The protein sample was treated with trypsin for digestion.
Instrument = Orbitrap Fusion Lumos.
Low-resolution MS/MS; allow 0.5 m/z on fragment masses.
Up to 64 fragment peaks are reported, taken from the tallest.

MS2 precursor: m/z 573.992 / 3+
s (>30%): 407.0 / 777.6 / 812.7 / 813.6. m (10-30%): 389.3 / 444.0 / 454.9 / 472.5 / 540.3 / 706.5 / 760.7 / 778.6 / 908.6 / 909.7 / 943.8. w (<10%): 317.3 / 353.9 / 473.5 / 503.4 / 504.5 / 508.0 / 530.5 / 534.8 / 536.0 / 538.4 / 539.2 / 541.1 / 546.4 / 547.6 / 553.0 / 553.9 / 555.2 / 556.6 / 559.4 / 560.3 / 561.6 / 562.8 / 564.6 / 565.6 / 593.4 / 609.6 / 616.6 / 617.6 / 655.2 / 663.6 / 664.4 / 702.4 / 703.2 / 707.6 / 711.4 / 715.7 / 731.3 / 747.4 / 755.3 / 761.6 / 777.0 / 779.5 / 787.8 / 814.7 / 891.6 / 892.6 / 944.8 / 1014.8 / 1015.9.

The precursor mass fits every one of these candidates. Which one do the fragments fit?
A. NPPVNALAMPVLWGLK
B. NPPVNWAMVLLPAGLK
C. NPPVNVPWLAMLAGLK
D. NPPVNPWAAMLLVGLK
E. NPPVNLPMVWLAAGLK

(A)
Matches among the b and y ions: 16 for A, 5 for B, 4 for C, 3 for D and 3 for E.

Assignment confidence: firm, 99%
Interpreted peaks: y5 616.6; y6 715.7; y7 812.7; y7^2 407.0; y8 943.8; y8^2 472.5; y9 1014.8; y9^2 508.0; y10^2 564.6; b6 593.4; b8 777.6; b8^2 389.3; b9 908.6; b9^2 454.9; b7 or y13^2 706.5; b8 13C 778.6; y7 13C 813.6; b9 13C 909.7; y8 13C 944.8; y9 13C 1015.9